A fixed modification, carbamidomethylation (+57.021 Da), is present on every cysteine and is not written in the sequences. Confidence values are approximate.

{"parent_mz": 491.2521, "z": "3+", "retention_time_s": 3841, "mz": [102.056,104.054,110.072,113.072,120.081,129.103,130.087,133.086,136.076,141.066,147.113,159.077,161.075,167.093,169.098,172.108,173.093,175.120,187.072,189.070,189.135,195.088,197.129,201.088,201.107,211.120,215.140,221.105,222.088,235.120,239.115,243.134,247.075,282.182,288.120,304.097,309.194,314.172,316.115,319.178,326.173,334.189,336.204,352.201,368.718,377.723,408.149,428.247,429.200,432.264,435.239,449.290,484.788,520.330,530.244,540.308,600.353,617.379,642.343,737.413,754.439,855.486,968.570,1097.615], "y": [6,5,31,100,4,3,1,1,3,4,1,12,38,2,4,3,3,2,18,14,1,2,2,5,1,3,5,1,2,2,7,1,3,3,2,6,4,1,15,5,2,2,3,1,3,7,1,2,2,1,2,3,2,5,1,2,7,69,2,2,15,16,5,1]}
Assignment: GMDAELTHPAIFR[+14.0157], probability 0.90
Modified residues: methylation on R13
Chemical formula: C65H102N18O19S
Monoisotopic mass: 1470.7289 Da
Precursor error: +3.8 ppm
Protein's organism: Kuenenia stuttgartiensis
What each peak is: 102.056: immonium E; 104.054: immonium M; 110.072: immonium H; 120.081: immonium F; 159.077: DA-CO internal; 161.075: a2; 169.098: PA internal; 172.108: y1-NH3; 173.093: AE-CO internal; 187.072: DA internal; 189.070: b2; 189.135: y1; 197.129: LT-H2O internal; 201.088: AE internal; 211.120: TH-CO internal; 215.140: LT internal; 221.105: TH-H2O internal; 235.120: HP internal; 239.115: TH internal; 243.134: EL internal; 247.075: MD internal; 282.182: PAI internal; 304.097: b3; 309.194: y5++; 314.172: AEL internal; 316.115: DAE internal; 319.178: y2-NH3; 334.189: LTH-H2O internal; 336.204: y2; 352.201: LTH internal; 377.723: y6++; 428.247: y7++; 429.200: DAEL internal; 432.264: y3-NH3; 449.290: y3; 484.788: y8++; 520.330: y4; 540.308: y9-H2O++; 600.353: y5-NH3; 617.379: y5; 642.343: y11++; 737.413: y6-NH3; 754.439: y6; 855.486: y7; 968.570: y8; 1097.615: y9

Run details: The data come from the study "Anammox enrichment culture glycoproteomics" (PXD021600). Species listed for the study: Candidatus Kuenenia stuttgartensis and Candidatus Brocadia sapporoensis. Conditions of this sample: material: enrichment culture biomass. The digesting enzyme was trypsin. Run on Q Exactive, fragmented with HCD.